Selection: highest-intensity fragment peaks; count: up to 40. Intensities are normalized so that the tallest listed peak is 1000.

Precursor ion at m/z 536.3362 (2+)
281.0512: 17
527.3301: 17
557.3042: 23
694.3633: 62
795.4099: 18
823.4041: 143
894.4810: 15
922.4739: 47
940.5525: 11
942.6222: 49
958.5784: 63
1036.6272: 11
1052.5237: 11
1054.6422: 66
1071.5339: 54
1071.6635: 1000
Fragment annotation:
942.6222: y7
527.3301: b4
940.5525: b7
1071.6635: prec
Assignment: ERLKEKRL 70%; else ERLKIRGSL 10%
Different peptides fit this precursor.
Likely also present: DRTAIHEVM [z=2] - b5 557.3042, b6 694.3633, b7 823.4041, b8 922.4739

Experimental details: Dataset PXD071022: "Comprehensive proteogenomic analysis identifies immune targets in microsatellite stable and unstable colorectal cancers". The sample was prepared from Homo sapiens. The sample: material: primary tumor tissue (colon); clinical group: colorectal adenocarcinoma; extract: HLA class I peptides (W6/32 immunoprecipitation). No enzymatic digestion preceded the measurement of these peptides. The instrument used was Orbitrap Ascend.